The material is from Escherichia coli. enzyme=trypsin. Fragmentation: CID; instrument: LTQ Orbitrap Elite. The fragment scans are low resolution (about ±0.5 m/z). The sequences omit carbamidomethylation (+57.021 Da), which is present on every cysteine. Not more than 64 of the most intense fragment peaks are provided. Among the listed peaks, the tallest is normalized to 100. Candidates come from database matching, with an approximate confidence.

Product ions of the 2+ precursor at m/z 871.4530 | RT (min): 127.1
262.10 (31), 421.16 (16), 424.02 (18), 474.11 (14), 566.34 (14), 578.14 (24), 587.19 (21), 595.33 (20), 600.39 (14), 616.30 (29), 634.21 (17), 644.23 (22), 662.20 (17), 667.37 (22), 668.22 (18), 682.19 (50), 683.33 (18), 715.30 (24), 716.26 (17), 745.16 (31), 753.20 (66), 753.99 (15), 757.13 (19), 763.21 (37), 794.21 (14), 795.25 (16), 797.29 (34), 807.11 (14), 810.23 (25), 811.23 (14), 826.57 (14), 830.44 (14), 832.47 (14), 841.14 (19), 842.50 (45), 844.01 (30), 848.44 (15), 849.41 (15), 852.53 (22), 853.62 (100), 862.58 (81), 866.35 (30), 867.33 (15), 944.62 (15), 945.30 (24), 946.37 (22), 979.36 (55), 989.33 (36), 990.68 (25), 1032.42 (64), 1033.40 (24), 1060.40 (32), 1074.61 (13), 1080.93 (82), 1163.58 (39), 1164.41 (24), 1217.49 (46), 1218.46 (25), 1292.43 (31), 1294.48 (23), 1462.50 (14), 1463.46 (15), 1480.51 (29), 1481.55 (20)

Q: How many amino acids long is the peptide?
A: 17 residues.

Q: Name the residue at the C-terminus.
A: The residue is arginine (R).

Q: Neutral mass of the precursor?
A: In daltons, 1740.891, from (m/z − 1.00728) × 2.

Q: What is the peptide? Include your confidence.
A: (pyro)-QAGIATHTLIASAFDSR, probability 0.99

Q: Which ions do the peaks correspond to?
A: 262.10 = y2, 424.02 = b5, 578.14 = y5-NH3, 634.21 = a7, 644.23 = b7-H2O, 662.20 = b7, 682.19 = y6, 683.33 = y6 isotope, 745.16 = b8-H2O, 753.20 = y7, 763.21 = b8, 862.58 = prec-H2O++, 866.35 = y8, 867.33 = y8 isotope, 979.36 = y9, 989.33 = b10, 1060.40 = b11, 1217.49 = y11, 1462.50 = b15-H2O, 1480.51 = b15, 1481.55 = b15 isotope

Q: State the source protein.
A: Phosphoribosylglycinamide formyltransferase (purN, P08179), residues 48 to 64.